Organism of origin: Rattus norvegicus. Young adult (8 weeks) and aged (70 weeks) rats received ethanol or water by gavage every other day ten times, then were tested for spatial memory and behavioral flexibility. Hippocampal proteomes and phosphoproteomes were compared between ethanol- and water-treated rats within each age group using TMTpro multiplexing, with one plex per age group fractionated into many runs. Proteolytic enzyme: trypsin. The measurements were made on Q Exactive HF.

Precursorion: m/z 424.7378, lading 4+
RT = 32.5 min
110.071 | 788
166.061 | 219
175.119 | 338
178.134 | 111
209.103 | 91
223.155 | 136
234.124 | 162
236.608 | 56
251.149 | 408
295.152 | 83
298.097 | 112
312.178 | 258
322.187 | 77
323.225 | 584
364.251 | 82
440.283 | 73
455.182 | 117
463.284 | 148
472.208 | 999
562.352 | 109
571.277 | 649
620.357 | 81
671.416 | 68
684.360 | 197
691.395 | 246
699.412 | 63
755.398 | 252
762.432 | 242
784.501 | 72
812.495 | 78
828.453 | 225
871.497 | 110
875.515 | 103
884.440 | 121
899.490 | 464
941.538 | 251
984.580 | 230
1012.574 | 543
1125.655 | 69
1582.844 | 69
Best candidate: (tmtpro)-LHASVEALVC(cam)HR
Probability: 0.99
Close rivals: none in contention
PTMs: a TMTpro tag on the N-terminus and carbamidomethylation on C10
Calculated mass: 1694.9211 Da
Explained intensity: 58%
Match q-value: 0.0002
Neutral mass: 1694.922 Da
Stretches of unproven order: L1-V5
Fragment assignments:
  472.208 y3
  110.071 imm. H
  571.277 y4
  1012.574 b7
  175.119 y1
  312.178 y2
  755.398 y6
  941.538 b6
  984.580 a7
  684.360 y5
  884.440 y7
  455.182 y3-NH3
  298.097 int. C(cam)H
  209.103 int. HA
  295.152 y2-NH3
  812.495 b5
  784.501 a5
  1125.655 b8
  236.608 y3^2